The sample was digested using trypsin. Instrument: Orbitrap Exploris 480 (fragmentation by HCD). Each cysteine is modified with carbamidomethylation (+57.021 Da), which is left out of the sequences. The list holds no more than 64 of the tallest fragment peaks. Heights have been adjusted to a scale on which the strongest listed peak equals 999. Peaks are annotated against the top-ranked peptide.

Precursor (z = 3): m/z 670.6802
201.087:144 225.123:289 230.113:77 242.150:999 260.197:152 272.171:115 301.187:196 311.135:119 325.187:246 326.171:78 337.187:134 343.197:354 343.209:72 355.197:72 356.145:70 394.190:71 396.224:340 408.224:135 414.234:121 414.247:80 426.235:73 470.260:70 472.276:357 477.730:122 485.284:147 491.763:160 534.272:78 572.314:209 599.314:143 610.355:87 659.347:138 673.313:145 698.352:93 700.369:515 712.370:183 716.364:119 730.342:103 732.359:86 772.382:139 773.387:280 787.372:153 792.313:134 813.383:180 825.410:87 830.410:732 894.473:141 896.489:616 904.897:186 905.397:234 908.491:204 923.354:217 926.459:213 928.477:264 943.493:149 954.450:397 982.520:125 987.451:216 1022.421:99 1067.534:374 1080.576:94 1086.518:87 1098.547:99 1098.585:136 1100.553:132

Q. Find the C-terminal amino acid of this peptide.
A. Arginine, i.e. R.

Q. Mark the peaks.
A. y2 +PR 272.17 | y3 +A 343.21 | y4 +A 414.25 | y5 +A 485.28 | y6 +S 572.31 | y7 +S 659.35 | y8 +N 773.39 | y9 +G 830.41 | y10 +L 943.49 | b6 599.31 | b8 +PE 825.41 | b9 +E 954.45 | b9^2 477.73 | b10 +L 1067.53 | b10^2 534.27 | y9-NH3 813.38 | a9 926.46 | SAA internal 230.11 | INP internal 325.19 | PEE internal 356.15

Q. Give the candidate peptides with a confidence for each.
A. KADGINPEELLGNSSAAAPR (99%)

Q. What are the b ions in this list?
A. b6, b8, b9 and b10.

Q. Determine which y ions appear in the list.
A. y2, y3, y4, y5, y6, y7, y8, y9 and y10.

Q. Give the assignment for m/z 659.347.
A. Ion y7 is the peak at m/z 659.347: the last 7 residues (SSAAAPR), charge 1+.